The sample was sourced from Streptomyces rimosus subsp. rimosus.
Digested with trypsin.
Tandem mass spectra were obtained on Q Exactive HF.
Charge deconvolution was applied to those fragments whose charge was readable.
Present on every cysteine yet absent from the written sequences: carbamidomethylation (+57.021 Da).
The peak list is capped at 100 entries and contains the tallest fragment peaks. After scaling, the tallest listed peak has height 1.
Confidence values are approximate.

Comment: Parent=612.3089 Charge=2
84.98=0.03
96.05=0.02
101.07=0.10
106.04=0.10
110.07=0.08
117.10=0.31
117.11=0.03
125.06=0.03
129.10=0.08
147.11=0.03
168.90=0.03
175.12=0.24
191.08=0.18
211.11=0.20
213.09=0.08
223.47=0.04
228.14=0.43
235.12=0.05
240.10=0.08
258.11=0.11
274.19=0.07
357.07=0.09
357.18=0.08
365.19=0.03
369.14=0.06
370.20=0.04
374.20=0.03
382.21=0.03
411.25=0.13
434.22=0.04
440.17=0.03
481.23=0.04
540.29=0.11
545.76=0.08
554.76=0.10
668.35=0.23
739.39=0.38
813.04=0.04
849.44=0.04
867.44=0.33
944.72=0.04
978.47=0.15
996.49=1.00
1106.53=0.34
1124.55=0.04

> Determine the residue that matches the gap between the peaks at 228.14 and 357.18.
For a gap of 129.04, the match is glutamate (E), with residue mass 129.04.

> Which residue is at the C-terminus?
It is arginine (R).

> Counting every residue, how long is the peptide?
Residue count: 10.

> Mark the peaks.
immonium Q (101.07) | immonium H (110.07) | y1 (175.12) | b2-NH3 (211.11) | b2 (228.14) | QE-H2O internal (240.10) | QE internal (258.11) | y2 (274.19) | b3 (357.18) | y6 2+ (370.20) | y3 (411.25) | y7 2+ (434.22) | y4 (540.29) | y5 (668.35) | y6 (739.39) | y7-H2O (849.44) | y7 (867.44) | y8-H2O (978.47) | y8 (996.49) | y9-H2O (1106.53) | y9 (1124.55)

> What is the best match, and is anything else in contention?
{"VQEQAQEHVR": "99%"}